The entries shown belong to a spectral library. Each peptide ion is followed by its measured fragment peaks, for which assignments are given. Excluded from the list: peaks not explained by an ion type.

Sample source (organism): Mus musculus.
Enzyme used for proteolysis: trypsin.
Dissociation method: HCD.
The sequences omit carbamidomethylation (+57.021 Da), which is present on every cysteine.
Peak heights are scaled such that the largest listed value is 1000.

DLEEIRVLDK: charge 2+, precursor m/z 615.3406
102.055 <74>(immonium E) 129.102 <292>(y1-H2O) 130.086 <222>(y1-NH3) 147.113 <260>(y1) 201.123 <1000>(a2) 215.139 <25>(internal-LE-CO) 229.118 <242>(b2) 241.082 <27>(internal-EE-H2O) 243.134 <25>(internal-LE) 244.130 <33>(y2-H2O)
259.092 <41>(internal-EE) 262.140 <126>(y2) 358.160 <60>(b3) 375.224 <23>(y3) 474.292 <24>(y4) 484.288 <21>(internal-RVLD) 487.204 <26>(b4) 501.285 <39>(y8 2+) 528.277 <30>(internal-EEIR) 557.828 <40>(y9 2+)
630.393 <72>(y5) 743.478 <142>(y6) 756.388 <88>(b6) 827.461 <41>(a7) 837.447 <27>(b7-H2O) 854.506 <32>(y7-H2O) 855.456 <201>(b7) 872.520 <172>(y7) 940.548 <53>(a8) 968.542 <66>(b8)
983.554 <56>(y8-H2O) 984.538 <27>(y8-NH3) 1001.563 <248>(y8) 1083.569 <82>(b9)
How sure: 99%

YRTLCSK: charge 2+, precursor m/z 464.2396
101.108 <52>(immonium K) 129.102 <1000>(y1-H2O) 130.086 <544>(y1-NH3) 133.043 <376>(immonium C(cam)) 136.076 <438>(immonium Y) 147.113 <618>(y1) 187.144 <91>(internal-TL-CO) 215.139 <35>(internal-TL) 216.134 <152>(y2-H2O) 217.118 <36>(y2-NH3)
234.145 <332>(y2) 303.145 <339>(b2-NH3) 320.172 <179>(b2) 374.195 <38>(y6-NH3 2+) 393.224 <84>(a3) 394.176 <175>(y3) 404.193 <103>(b3-NH3) 421.219 <247>(b3) 455.234 <64>(parent-H2O 2+) 455.729 <37>(parent-NH3 2+)
506.309 <284>(a4) 534.304 <493>(b4) 608.308 <117>(y5) 666.339 <313>(a5) 694.334 <237>(b5) 747.382 <61>(y6-NH3) 753.372 <450>(a6) 763.356 <83>(b6-H2O) 781.367 <121>(b6)
How sure: 99%

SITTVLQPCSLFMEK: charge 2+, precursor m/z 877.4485
101.071 <78>(immonium Q) 120.081 <84>(immonium F) 129.103 <150>(y1-H2O) 147.113 <82>(y1) 173.129 <804>(a2) 185.093 <411>(internal-TT-H2O) 201.124 <1000>(b2) 203.103 <134>(internal-TT) 213.160 <86>(internal-VL) 242.150 <75>(internal-LQ)
258.091 <88>(internal-PC) 258.145 <63>(y2-H2O) 261.160 <48>(internal-LF) 276.156 <143>(y2) 279.117 <56>(internal-FM) 284.161 <528>(b3-H2O) 302.171 <236>(b3) 327.112 <85>(internal-PCS-H2O) 345.123 <202>(internal-PCS) 348.190 <56>(internal-SLF)
385.209 <564>(b4-H2O) 407.196 <133>(y3) 458.207 <69>(internal-PCSL) 484.279 <279>(b5-H2O) 502.287 <134>(b5) 554.265 <234>(y4) 605.274 <82>(internal-PCSLF) 754.378 <76>(y6) 993.451 <65>(y8-H2O) 1011.465 <835>(y8)
1121.508 <65>(y9-H2O) 1122.489 <152>(y9-NH3) 1252.597 <84>(y10)
How sure: 99%

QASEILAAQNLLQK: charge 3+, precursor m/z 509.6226
101.071 <521>(a1) 102.055 <484>(immonium E) 129.102 <1000>(y1-H2O) 130.086 <511>(y1-NH3) 147.113 <953>(y1) 182.093 <151>(b2-H2O) 183.077 <187>(b2-NH3) 200.103 <373>(b2) 257.161 <211>(y2-H2O) 258.145 <531>(y2-NH3)
270.109 <132>(b3-NH3) 275.171 <204>(y2) 314.145 <130>(internal-AQN) 388.255 <279>(y3) 398.167 <356>(b4-H2O) 399.151 <152>(b4-NH3) 401.202 <143>(internal-ASEI) 416.177 <340>(b4) 501.267 <137>(a5) 511.251 <387>(b5-H2O)
529.262 <235>(b5) 615.383 <330>(y5) 624.336 <145>(b6-H2O) 642.344 <132>(b6) 743.440 <165>(y6) 814.479 <247>(y7) 885.513 <156>(y8)
How sure: 99%

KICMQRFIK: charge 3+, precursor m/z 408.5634
101.071 <32>(immonium Q) 101.108 <43>(a1) 104.053 <84>(immonium M) 120.081 <352>(immonium F) 129.102 <1000>(y1-H2O) 130.086 <553>(y1-NH3) 133.043 <116>(immonium C(cam)) 147.113 <403>(y1) 225.160 <58>(b2-NH3) 242.186 <38>(b2)
260.197 <82>(y2) 274.122 <96>(internal-IC) 285.167 <31>(internal-QR) 385.191 <68>(b3-NH3) 400.699 <198>(b6-NH3 2+) 402.217 <32>(b3) 402.888 <40>(parent-NH3 3+) 403.222 <51>(y6-NH3 2+) 416.209 <43>(internal-MQR) 420.137 <36>(internal-CMQ)
474.233 <54>(b7-NH3 2+) 482.747 <35>(b7 2+) 483.241 <43>(y7-NH3 2+) 491.752 <208>(y7 2+) 548.295 <89>(y8 2+) 563.369 <34>(y4) 576.238 <167>(internal-CMQR) 674.398 <40>(y5-NH3) 691.425 <133>(y5) 805.440 <39>(y6-NH3)
822.466 <220>(y6) 965.471 <41>(y7-NH3) 982.497 <188>(y7)
How sure: 99%

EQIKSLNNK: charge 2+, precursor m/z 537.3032
101.071 <48>(immonium Q) 102.056 <110>(a1) 129.103 <1000>(y1-H2O) 130.087 <261>(y1-NH3) 147.113 <289>(y1) 240.098 <163>(b2-H2O) 241.082 <45>(b2-NH3) 258.109 <151>(b2) 261.156 <60>(y2) 375.199 <45>(y3)
575.317 <102>(y5) 703.411 <65>(y6) 816.496 <46>(y7)
How sure: 99%